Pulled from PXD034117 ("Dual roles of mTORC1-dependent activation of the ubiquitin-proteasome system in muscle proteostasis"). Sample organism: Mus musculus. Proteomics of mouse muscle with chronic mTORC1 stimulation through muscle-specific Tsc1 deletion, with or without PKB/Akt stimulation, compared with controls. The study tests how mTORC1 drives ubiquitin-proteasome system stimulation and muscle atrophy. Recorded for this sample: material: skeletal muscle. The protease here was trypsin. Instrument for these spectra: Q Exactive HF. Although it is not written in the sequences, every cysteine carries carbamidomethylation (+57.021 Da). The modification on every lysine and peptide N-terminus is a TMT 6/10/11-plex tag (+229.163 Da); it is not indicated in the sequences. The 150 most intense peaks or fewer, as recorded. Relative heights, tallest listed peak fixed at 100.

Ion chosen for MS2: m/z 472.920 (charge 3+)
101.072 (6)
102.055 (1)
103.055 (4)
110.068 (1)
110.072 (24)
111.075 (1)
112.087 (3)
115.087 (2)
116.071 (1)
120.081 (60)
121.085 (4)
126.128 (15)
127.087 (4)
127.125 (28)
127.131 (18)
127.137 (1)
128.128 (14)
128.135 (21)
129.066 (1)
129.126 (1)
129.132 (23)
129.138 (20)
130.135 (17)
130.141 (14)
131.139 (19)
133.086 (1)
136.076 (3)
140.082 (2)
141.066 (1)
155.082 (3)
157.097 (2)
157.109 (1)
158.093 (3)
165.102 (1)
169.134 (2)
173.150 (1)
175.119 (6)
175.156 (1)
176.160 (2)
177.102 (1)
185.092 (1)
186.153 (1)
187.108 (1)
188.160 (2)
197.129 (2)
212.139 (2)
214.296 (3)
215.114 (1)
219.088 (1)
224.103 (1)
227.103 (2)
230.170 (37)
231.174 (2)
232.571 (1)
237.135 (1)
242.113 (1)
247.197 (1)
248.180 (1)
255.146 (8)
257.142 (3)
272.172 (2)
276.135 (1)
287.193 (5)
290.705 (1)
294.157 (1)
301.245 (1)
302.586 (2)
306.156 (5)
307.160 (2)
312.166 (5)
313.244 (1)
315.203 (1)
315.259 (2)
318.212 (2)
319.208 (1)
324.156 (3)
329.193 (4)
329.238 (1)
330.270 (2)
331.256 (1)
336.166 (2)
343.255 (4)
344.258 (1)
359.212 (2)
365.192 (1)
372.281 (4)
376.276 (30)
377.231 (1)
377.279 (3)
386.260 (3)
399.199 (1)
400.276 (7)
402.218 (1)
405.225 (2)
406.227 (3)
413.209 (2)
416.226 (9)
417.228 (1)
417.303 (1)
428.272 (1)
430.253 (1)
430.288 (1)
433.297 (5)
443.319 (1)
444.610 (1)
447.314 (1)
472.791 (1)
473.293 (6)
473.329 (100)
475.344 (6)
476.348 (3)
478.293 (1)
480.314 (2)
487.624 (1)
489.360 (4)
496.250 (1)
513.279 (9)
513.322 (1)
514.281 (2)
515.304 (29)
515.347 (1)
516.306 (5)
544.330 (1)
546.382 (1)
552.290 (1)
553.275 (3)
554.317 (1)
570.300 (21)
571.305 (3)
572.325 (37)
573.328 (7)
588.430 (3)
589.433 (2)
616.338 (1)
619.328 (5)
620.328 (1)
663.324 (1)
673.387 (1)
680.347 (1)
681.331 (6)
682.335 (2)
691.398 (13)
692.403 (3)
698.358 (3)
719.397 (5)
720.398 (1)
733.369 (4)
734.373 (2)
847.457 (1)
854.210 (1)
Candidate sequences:
1) GLDGFQGPSGPR	99%
Bonds covered: 11 of 11
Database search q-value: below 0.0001
Measured neutral mass: 1415.738 Da
Assigned peaks: 175.119 = y1 | 272.172 = y2 | 329.193 = y3 | 165.102 = y3++ | 416.226 = y4 | 513.279 = y5 | 257.142 = y5++ | 570.300 = y6 | 698.358 = y7 | 287.193 = b1 | 400.276 = b2 | 515.304 = b3 | 572.325 = b4 | 719.397 = b5 | 847.457 = b6 | 157.109 = y1-H2O | 158.093 = y1-NH3 | 255.146 = y2-NH3 | 312.166 = y3-NH3 | 399.199 = y4-NH3 | 496.250 = y5-NH3 | 552.290 = y6-H2O | 553.275 = y6-NH3 | 680.347 = y7-H2O | 681.331 = y7-NH3 | 554.317 = b4-H2O | 372.281 = a2 | 544.330 = a4 | 691.398 = a5 | 127.087 = internal-GP-CO | 155.082 = internal-GP | 157.097 = internal-PS-CO | 185.092 = internal-PS | 224.103 = internal-GPS-H2O | 242.113 = internal-GPS | 276.135 = internal-FQ | 101.072 = immonium Q | 112.087 = immonium R-NH3 | 120.081 = immonium F | 230.170 = cleaved tag | 126.128 = reporter ion | 127.125 = reporter ion | 127.131 = reporter ion | 127.137 = reporter ion | 128.128 = reporter ion | 128.135 = reporter ion | 129.126 = reporter ion | 129.132 = reporter ion | 129.138 = reporter ion | 130.135 = reporter ion | 130.141 = reporter ion | 131.139 = reporter ion | 121.085 = immonium F iso1 | 231.174 = cleaved tag iso1 | 417.228 = y4 iso1 | 514.281 = y5 iso1 | 516.306 = b3 iso1 | 571.305 = y6 iso1 | 573.328 = b4 iso1 | 682.335 = y7-NH3 iso1 | 692.403 = a5 iso1 | 720.398 = b5 iso1